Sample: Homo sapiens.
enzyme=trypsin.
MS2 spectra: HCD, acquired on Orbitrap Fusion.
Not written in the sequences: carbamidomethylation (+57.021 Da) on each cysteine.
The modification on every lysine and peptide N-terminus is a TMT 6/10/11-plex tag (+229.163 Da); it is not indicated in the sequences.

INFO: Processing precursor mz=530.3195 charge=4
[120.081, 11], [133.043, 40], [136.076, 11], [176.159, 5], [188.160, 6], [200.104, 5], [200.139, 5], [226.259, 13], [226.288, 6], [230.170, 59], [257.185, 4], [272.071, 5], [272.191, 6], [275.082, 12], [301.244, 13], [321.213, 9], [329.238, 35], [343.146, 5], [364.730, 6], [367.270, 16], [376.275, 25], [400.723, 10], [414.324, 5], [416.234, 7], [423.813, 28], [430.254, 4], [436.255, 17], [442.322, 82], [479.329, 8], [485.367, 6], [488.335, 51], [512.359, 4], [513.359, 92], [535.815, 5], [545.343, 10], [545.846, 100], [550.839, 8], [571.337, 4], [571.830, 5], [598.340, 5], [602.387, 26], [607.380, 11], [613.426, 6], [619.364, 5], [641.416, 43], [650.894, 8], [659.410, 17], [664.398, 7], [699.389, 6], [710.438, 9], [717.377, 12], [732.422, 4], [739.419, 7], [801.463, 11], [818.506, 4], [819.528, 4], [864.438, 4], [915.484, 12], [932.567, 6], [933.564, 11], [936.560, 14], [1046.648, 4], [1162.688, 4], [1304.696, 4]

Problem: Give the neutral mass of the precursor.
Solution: Result 2117.249 Da; calc: (m/z − 1.00728) × 4.

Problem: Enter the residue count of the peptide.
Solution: Number of residues: 12.

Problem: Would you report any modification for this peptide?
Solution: Negative.

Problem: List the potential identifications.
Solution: VLAQCNIDELKK [near certain]

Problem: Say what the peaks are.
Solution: 545.846 [y5(2+)]; 513.359 [b3]; 442.322 [b2]; 230.170 [cleaved tag]; 488.335 [y4(2+)]; 641.416 [b4]; 133.043 [imm. C(cam)]; 329.238 [b1]; 423.813 [y3(2+)]; 602.387 [y6(2+)]; 376.275 [y1]; 659.410 [y7(2+)]; 367.270 [y2(2+)]; 301.244 [a1]; 915.484 [b6]; 275.082 [internal-CN]; 479.329 [y4-H2O(2+)]; 650.894 [y7-NH3(2+)]; 739.419 [y8(2+)]; 613.426 [a4]; 485.367 [a3]; 414.324 [a2]; 200.104 [internal-AQ]

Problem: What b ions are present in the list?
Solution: b1, b2, b3, b4 and b6.